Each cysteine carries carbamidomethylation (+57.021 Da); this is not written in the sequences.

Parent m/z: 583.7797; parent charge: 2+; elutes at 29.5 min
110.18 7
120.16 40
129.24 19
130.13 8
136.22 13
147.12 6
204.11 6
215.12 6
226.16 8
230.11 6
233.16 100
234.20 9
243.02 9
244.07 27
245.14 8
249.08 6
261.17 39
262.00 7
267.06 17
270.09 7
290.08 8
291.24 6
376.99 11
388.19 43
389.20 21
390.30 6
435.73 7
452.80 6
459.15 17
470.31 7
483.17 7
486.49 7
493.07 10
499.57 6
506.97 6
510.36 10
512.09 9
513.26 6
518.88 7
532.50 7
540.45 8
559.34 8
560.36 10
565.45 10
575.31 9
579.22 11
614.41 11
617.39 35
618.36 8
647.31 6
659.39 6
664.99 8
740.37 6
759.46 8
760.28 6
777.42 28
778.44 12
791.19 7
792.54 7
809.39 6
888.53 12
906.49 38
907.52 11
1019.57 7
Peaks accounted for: {"y1-H2O": 129.24, "y1": 147.12, "y2": 204.11, "y5²⁺": 230.11, "a2": 233.16, "b2": 261.17, "y3": 291.24, "y4": 388.19, "y10²⁺": 510.36, "y6": 560.36, "y7": 617.39, "y7 M+1": 618.36, "y8-H2O": 759.46, "y8": 777.42, "y8 M+1": 778.44, "y9-H2O": 888.53, "y9": 906.49, "y9 M+1": 907.52, "y10": 1019.57}
Top hit: FLECGTAPSGK, probability 0.99
Formula: C50H79N13O17S
Mass error: +0.9 ppm
Backbone bonds with an ion: 10 of 10
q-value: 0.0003
Observed mass: 1165.545 Da
Residues the ladder does not order: none

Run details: Sample species: Methylorubrum extorquens PA1. Conditions of this sample: strain: PA1; material: bacterial cells. Digested with trypsin. MS2 spectra: HCD, acquired on Orbitrap Fusion. The fragment scans are low resolution (about ±0.5 m/z).